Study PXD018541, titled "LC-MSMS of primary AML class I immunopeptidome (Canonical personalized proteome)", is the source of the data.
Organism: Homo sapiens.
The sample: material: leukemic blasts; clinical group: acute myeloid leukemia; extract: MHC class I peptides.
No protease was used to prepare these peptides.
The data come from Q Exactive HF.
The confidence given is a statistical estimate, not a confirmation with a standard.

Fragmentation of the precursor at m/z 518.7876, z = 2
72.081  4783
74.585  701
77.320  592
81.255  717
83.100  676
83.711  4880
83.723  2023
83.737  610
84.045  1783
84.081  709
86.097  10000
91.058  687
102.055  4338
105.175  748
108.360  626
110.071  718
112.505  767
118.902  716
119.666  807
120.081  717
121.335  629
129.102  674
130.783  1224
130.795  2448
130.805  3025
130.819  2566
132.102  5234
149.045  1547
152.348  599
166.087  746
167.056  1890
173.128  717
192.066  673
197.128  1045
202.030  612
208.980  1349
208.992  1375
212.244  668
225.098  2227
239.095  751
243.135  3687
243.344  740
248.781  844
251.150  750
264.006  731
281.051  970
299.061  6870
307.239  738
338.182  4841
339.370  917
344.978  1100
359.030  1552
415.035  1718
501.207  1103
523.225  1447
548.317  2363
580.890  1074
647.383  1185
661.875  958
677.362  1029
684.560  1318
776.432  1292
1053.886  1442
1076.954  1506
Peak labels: y1 +L at 132.102, b2 +SH at 225.098, b3 +L at 338.182, b5 +PL at 548.317, b6 +V at 647.383, b7 +E at 776.432, y2-18 at 243.135, imm. V at 72.081, imm. E-18 at 84.045, imm. L/I at 86.097, imm. E at 102.055, imm. H at 110.071
Likeliest peptide: SHLPLVEEL 99%
Mass error: +0.6 ppm
Matched intensity: 39%
Bonds covered: 6 of 8
Neutral mass: 1035.561 Da
Order not shown by the fragments: S1-H2, P4-L5